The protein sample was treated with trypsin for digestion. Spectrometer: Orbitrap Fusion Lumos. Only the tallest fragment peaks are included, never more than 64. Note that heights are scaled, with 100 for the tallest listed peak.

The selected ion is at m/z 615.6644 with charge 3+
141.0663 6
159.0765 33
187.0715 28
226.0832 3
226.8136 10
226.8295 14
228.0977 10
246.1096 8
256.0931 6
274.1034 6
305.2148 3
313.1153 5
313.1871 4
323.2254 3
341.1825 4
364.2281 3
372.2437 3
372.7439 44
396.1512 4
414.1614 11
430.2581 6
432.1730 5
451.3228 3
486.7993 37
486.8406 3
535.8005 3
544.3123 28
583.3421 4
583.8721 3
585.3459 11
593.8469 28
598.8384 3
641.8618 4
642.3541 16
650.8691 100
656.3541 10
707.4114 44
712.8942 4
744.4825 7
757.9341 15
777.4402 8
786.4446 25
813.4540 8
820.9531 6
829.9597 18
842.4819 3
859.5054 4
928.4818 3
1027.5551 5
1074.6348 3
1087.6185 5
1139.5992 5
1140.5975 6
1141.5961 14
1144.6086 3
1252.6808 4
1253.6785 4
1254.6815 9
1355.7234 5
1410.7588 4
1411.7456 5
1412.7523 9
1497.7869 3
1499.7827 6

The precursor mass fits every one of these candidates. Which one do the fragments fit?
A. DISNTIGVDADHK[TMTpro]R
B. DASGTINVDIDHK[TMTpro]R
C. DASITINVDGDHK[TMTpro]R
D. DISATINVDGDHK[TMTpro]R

Pick B, DASGTINVDIDHK[TMTpro]R.

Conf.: very strong
Ion assignments: 159.0765 (a2), 187.0715 (b2), 246.1096 (a3), 256.0931 (b3-18), 274.1034 (b3), 305.2148 (whole tag), 313.1153 (b4-18), 364.2281 (y3-17^2), 372.7439 (y3^2), 414.1614 (b5-18), 430.2581 (y4^2), 432.1730 (b5), 486.7993 (y5^2), 535.8005 (y6-17^2), 544.3123 (y6^2), 593.8469 (y7^2), 641.8618 (y8-18^2), 642.3541 (y8-17^2), 650.8691 (y8^2), 707.4114 (y9^2), 744.4825 (y3), 757.9341 (y10^2), 777.4402 (y11-18^2), 786.4446 (y11^2), 820.9531 (y12-18^2), 829.9597 (y12^2), 842.4819 (y4-17), 859.5054 (y4), 1087.6185 (y6)